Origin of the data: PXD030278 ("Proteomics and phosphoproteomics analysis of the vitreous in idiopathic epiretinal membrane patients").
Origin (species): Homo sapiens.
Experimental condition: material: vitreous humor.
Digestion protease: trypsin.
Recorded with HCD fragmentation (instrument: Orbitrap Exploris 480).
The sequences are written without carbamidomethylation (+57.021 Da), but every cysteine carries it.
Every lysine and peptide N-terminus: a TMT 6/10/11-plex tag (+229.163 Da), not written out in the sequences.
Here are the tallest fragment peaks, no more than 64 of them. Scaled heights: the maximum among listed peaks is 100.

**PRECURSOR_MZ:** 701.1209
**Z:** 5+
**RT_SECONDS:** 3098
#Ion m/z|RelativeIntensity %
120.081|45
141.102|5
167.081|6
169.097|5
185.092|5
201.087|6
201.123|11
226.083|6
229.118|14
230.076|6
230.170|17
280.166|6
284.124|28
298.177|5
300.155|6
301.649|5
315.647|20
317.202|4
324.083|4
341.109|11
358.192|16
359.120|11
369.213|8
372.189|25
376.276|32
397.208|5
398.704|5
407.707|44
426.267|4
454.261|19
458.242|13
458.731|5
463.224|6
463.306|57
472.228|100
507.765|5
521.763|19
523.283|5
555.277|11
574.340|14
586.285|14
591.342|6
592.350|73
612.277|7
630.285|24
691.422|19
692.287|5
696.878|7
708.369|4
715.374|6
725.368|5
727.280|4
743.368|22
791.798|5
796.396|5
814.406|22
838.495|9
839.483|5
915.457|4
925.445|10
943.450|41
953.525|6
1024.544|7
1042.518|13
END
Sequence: SH(+15.99)CIAEVENDEMPADLPSLAADFVESK + an iron(III) ion in place of three protons (+52.911 Da) (site open)
Match probability: 0.40
Precursor neutral mass: 3500.568 Da
Identified fragments: {"376.276": "y1", "463.306": "y2", "592.350": "y3", "691.422": "y4", "1024.544": "y7", "696.878": "y11^2", "317.202": "b1", "630.285": "b3", "315.647": "b3^2", "743.368": "b4", "372.189": "b4^2", "814.406": "b5", "407.707": "b5^2", "943.450": "b6", "472.228": "b6^2", "1042.518": "b7", "521.763": "b7^2", "586.285": "b8^2", "574.340": "y3-18", "612.277": "b3-18", "796.396": "b5-18", "398.704": "b5-18^2", "925.445": "b6-18", "463.224": "b6-18^2", "715.374": "a4", "915.457": "a6", "141.102": "int PA-28", "167.081": "int PS-18", "169.097": "int PA", "185.092": "int PS", "201.087": "int AE", "201.123": "int SL", "229.118": "int EV", "230.076": "int ND", "280.166": "int LPS-18", "298.177": "int LPS", "300.155": "int AEV", "341.109": "int END-18", "359.120": "int END", "369.213": "int PSLA", "555.277": "int PSLAAD", "120.081": "immonium F", "230.170": "intact tag"}